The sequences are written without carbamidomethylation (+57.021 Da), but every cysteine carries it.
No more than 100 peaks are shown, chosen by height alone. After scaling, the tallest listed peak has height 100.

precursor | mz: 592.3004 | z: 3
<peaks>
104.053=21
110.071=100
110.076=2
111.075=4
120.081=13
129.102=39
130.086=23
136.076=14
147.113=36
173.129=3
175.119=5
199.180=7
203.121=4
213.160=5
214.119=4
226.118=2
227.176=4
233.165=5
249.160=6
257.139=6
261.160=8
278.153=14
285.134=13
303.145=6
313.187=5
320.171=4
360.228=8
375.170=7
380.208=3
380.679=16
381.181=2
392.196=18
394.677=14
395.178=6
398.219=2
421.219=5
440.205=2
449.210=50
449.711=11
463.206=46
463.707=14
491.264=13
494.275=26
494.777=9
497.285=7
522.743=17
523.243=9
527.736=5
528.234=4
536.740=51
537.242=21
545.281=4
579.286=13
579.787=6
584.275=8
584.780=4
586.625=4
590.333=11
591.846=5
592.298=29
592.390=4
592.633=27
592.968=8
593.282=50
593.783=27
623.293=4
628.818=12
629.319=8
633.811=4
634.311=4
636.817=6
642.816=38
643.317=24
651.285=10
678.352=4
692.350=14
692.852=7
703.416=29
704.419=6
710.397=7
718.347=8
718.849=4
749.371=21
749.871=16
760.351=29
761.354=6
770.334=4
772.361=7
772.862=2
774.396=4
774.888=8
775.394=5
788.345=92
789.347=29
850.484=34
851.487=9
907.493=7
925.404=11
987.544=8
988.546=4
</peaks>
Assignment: YREW(ox)HHFLVVNMK
Assignment confidence: fairly confident
Also possible: none found
Modifications: oxidation on W4
Elemental formula: C83H119N23O19S
Precursor mass error: +1.1 ppm
Cleavages seen: 11 of 12
Protein match: Phosphatidylethanolamine-binding protein 1 (PEBP1, P30086)
Protein's organism: Homo sapiens
Observed mass: 1773.879 Da
Peak identities:
104.053 imm(M)
110.071 imm(H)
111.075 imm(H) M+1
120.081 imm(F)
129.102 y(1)-H2O
130.086 y(1)-NH3
136.076 imm(Y)
147.113 y(1)
213.160 internal LV
214.119 internal VN
233.165 internal FL-CO
257.139 internal HF-CO
261.160 internal FL
278.153 y(2)
285.134 internal HF
303.145 b(2)-NH3
313.187 internal VVN
320.171 b(2)
360.228 internal FLV
375.170 y(3)-NH3
392.196 y(3)
394.677 b(5)²⁺
395.178 b(5)²⁺ M+1
398.219 internal HFL
421.219 a(3)
449.210 b(3)
463.206 b(6)²⁺
463.707 b(6)²⁺ M+1
491.264 y(4)
494.275 y(8)²⁺
494.777 y(8)²⁺ M+1
497.285 internal HFLV
527.736 b(7)-H2O²⁺
528.234 b(7)-H2O²⁺ M+1
536.740 b(7)²⁺
537.242 b(7)²⁺ M+1
584.275 b(8)-H2O²⁺
584.780 b(8)-H2O²⁺ M+1
586.625 precursor-NH3³⁺
590.333 y(5)
592.298 precursor³⁺
592.633 precursor³⁺ M+1
592.968 precursor³⁺ M+2
623.293 a(4)
633.811 b(9)-H2O²⁺
634.311 b(9)-H2O²⁺ M+1
642.816 b(9)²⁺
643.317 b(9)²⁺ M+1
651.285 b(4)
692.350 b(10)²⁺
692.852 b(10)²⁺ M+1
703.416 y(6)
704.419 y(6) M+1
749.371 b(11)²⁺
749.871 b(11)²⁺ M+1
760.351 a(5)
761.354 a(5) M+1
770.334 b(5)-H2O
788.345 b(5)
789.347 b(5) M+1
850.484 y(7)
851.487 y(7) M+1
925.404 b(6)
987.544 y(8)
988.546 y(8) M+1

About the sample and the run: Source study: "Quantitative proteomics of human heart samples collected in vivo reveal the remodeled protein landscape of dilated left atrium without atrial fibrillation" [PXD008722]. The biological material was derived from Homo sapiens. Recorded for this sample: material: right atrium biopsy; clinical group: mitral valve regurgitation; fraction: 5. Proteolytic enzyme: trypsin. Mass spectrometer Q Exactive, fragmentation HCD.